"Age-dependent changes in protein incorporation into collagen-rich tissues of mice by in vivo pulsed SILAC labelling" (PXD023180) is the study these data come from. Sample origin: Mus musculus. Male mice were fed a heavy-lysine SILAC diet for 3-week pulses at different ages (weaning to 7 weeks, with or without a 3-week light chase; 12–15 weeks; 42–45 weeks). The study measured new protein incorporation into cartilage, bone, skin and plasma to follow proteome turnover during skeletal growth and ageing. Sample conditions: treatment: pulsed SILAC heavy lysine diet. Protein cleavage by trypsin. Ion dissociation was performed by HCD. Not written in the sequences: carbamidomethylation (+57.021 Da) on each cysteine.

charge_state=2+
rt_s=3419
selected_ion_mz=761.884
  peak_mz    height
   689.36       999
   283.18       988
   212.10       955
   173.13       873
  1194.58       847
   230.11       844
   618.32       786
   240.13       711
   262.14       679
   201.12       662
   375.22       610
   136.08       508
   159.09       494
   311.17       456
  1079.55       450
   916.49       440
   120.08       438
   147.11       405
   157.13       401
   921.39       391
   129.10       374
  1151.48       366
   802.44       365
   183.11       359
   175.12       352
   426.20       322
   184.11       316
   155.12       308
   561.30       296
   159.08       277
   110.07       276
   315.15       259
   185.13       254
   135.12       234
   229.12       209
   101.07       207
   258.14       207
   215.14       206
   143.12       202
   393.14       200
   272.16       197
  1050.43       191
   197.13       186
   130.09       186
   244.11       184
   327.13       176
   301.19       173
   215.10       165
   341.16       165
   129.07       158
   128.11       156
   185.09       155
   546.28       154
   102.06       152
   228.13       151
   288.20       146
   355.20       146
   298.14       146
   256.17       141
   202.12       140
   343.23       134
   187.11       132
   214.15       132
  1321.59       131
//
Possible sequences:
1. AGTVDYNIAGWLDK (0.99)
Modified residues: none
Chemical formula: C69H103N17O22
Share of listed intensity explained: 70%
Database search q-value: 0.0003
Measured neutral mass: 1521.753 Da
Cleavage: one end was not made by the enzyme
Order not fixed by the main ion series: A1-G2
Assigned peaks:
y_6	689.36
b_3-H2O	212.10
internal-TV-CO	173.13
y_10	1194.58
b_3	230.11
y_5	618.32
internal-GTV-H2O	240.13
y_2	262.14
internal-TV	201.12
y_3	375.22
imm(Y)	136.08
imm(W)	159.09
b_4-H2O	311.17
y_9	1079.55
y_8	916.49
y_1	147.11
internal-IA-CO	157.13
y_1-H2O	129.10
y_7	802.44
internal-TV-H2O	183.11
b_5-H2O	426.20
y_4	561.30
internal-GT	159.08
internal-AGW	315.15
internal-IA	185.13
internal-LD	229.12
a_2	101.07
internal-GTV	258.14
internal-DYN	393.14
y_1-NH3	130.09
internal-GW	244.11
internal-VD	215.10
b_2	129.07
internal-NI	228.13
a_3	202.12
internal-VD-CO	187.11